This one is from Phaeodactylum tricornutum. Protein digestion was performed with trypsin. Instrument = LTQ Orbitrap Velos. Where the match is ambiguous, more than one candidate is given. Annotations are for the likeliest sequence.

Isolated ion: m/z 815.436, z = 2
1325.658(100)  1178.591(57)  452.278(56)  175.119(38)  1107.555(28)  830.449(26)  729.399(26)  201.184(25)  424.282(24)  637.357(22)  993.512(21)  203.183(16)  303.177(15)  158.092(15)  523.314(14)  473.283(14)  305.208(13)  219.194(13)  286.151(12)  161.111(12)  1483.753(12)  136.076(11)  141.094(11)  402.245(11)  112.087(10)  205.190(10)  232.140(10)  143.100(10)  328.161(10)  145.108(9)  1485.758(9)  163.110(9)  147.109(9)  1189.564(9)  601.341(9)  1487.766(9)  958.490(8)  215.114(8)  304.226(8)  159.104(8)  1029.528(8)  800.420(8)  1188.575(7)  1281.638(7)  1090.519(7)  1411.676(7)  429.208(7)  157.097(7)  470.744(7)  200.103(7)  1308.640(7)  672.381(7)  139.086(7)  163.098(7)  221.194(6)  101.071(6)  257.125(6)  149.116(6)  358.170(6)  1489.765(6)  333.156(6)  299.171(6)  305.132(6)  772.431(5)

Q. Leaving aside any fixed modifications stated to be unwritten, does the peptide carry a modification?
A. Yes, the peptide bears an iTRAQ 8-plex tag on the N-terminus.

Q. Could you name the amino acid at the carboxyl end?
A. Arginine, written R.

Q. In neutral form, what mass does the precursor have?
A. The m/z less the proton mass (1.00728), all multiplied by 2, is 1628.857 Da.

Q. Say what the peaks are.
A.
y1 +R: 175.119
y2 +G: 232.140
y3 +A: 303.177
y4 +V: 402.245
y5 +A: 473.283
y6 +Q: 601.341
y7 +A: 672.381
y8 +G: 729.399
y9 +T: 830.449
y10 +Y: 993.512
y11 +N: 1107.555
y12 +A: 1178.591
b1 +[iTRAQ8plex]-F: 452.278
b2 +A: 523.314
b3 +N: 637.357
b4 +Y: 800.420
b6 +TG: 958.490
b7 +A: 1029.528
y1-NH3: 158.092
y2-NH3: 215.114
y3-NH3: 286.151
y11-NH3: 1090.519
a1: 424.282
a4: 772.431
int AQ: 200.103
int GAQ: 257.125
int QAV: 299.171
int GAQA: 328.161
int TGAQ: 358.170
immonium Q: 101.071
immonium R-NH3: 112.087
immonium Y: 136.076

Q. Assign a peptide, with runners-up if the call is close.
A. [iTRAQ8plex]-FANYTGAQAVAGR [0.99]

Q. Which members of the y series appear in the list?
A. y1, y2, y3, y4, y5, y6, y7, y8, y9, y10, y11 and y12.

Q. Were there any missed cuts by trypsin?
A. None were missed.

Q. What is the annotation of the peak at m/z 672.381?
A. mz=672.381; ion=y7; description=the last 7 residues (AQAVAGR), charge 1+